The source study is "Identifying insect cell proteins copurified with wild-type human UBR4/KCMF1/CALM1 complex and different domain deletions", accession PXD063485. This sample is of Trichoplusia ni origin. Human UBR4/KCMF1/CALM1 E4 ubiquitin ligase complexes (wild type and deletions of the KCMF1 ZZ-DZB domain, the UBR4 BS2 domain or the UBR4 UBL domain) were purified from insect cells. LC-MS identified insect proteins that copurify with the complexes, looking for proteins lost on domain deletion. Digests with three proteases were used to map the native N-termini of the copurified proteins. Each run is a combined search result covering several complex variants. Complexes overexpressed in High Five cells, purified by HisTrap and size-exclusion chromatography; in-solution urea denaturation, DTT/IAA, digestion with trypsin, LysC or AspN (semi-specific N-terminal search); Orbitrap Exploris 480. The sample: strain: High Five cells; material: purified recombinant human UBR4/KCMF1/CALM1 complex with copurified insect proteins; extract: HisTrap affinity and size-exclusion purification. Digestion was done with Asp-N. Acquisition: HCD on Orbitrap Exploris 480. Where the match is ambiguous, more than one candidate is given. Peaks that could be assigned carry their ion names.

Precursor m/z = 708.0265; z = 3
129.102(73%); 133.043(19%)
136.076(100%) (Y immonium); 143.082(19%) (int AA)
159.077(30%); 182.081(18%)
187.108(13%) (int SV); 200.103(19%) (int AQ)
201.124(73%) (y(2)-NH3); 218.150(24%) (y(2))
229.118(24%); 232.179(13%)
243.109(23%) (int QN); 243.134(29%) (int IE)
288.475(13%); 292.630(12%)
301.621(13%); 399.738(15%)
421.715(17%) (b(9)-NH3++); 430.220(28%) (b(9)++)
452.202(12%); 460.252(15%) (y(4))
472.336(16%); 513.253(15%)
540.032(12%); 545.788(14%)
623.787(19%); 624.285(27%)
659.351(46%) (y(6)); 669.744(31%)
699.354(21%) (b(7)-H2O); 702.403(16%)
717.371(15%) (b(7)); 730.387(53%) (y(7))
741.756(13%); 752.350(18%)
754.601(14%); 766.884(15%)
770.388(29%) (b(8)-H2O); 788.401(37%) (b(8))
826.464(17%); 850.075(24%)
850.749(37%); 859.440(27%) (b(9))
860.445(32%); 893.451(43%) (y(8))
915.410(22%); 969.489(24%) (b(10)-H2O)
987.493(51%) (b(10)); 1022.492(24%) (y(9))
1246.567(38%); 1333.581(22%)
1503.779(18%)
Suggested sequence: EAMKSVAAAQIEYAAQNQKA
Estimated confidence: very strong, 99%
Other possibilities: none close
Modifications: none
Elemental formula: C90H148N26O31S
Precursor error: +2.5 ppm
Intensity explained: 53%
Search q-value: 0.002
From protein: Eukaryotic translation initiation factor 3 subunit M (LOC113508254, A0A7E5X1G5)
Species: Trichoplusia ni
Measured neutral mass: 2121.058 Da
Order taken from the database: E1-A7, A15-Q16, N17-Q18, K19-A20